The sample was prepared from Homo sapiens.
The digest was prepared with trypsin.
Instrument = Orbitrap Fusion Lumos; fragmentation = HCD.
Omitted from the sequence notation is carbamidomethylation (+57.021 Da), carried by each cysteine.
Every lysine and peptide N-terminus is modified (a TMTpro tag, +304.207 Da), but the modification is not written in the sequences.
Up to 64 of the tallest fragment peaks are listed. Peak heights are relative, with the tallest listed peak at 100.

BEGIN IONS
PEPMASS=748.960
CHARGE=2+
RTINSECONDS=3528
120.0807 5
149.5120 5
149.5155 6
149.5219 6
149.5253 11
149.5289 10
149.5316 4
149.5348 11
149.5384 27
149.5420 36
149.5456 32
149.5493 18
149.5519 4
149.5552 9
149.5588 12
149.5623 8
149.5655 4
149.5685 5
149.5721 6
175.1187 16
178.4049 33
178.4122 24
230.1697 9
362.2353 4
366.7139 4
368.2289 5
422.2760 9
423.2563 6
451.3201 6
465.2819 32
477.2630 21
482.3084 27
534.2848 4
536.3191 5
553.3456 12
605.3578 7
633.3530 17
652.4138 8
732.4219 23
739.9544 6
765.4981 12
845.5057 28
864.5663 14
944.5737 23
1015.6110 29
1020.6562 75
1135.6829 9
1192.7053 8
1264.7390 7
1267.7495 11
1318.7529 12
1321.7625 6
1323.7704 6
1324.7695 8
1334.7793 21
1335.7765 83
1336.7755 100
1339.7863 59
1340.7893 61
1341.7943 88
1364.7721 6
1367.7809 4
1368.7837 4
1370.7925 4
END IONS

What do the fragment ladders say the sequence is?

In neutral form, the 2+ precursor at m/z 748.960 has a mass of 1495.905 Da.

y ions: C-terminus first, starting mass water plus a proton (19.018):
y1 175.1187: +156.1009 = R
y(n) 482.3084: +307.1897 = a gap of unknown composition
y(n) 553.3456: +71.0372 = A
y(n) 652.4138: +99.0682 = V
y(n) 765.4981: +113.0843 = L/I
y(n) 864.5663: +99.0682 = V
y(n) 1020.6562: +156.0899 = a mass that would fit R, or G + V
y(n) 1135.6829: +115.0267 = D
Delta mass, final y ion to intact peptide (MH+): 361.23 = G with the terminal +304.21

Start at 1.007 (a proton) and follow the b series from the N-terminus:
b1 362.2353: +361.2280 = G with the terminal +304.21
b2 477.2630: +115.0277 = D
b3 534.2848: +57.0218 = G
b4 633.3530: +99.0682 = V
b5 732.4219: +99.0689 = V
b6 845.5057: +113.0838 = L/I
b7 944.5737: +99.0680 = V
b8 1015.6110: +71.0373 = A

What the steps support is GDGVVLVA{307.1897}R; they leave the rest open. Read L as L or I.

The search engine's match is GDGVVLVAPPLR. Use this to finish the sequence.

Gap 307.1897 -> PPL (307.190)
Calculated mass 1495.905 Da; observed 1495.905 Da.

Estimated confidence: 0.99
Peak assignments: y1 at 175.1187; b1 at 362.2353; y3-NH3 at 368.2289; y4-NH3 at 465.2819; b2 at 477.2630; y4 at 482.3084; b3 at 534.2848; y5-NH3 at 536.3191; y5 at 553.3456; a4 at 605.3578; b4 at 633.3530; y6 at 652.4138; b5 at 732.4219; precursor-H2O++ at 739.9544; y7 at 765.4981; b6 at 845.5057; y8 at 864.5663; b7 at 944.5737; b8 at 1015.6110; y10 at 1020.6562; y11 at 1135.6829